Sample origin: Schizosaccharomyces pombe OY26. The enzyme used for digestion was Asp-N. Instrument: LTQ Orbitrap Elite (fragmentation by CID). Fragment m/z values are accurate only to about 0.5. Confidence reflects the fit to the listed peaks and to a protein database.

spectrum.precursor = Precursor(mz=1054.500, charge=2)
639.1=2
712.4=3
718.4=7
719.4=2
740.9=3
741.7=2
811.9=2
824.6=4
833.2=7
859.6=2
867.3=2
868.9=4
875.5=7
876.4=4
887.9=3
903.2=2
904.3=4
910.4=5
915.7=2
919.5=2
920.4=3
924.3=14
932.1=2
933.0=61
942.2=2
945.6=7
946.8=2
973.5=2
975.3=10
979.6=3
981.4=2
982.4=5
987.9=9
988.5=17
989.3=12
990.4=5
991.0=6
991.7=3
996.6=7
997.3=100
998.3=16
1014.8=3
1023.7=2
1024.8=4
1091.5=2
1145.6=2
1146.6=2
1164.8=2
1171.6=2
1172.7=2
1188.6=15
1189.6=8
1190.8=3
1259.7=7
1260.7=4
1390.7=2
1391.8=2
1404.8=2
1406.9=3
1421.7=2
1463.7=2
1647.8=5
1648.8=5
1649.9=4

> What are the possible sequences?
1. DEGAAPSGFAPSFRGGFGRPQ - confident, 99%

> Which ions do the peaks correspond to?
y(7)	718.4
y(13)^2+	712.4
y(14)^2+	740.9
y(20)^2+	997.3
b(14)	1390.7
y(11)-NH3	1188.6
y(12)-NH3	1259.7
y(16)-NH3	1647.8
y(20)-H2O^2+	987.9
b(11)-H2O	982.4
y(7) 13C	719.4
y(11)-NH3 13C	1189.6
y(12)-NH3 13C	1260.7
b(14) 13C	1391.8
y(16)-NH3 13C	1648.8

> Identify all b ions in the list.
b14.

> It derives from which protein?
Small ribosomal subunit protein eS10A (rps1001, O14112), residues 124 to 144.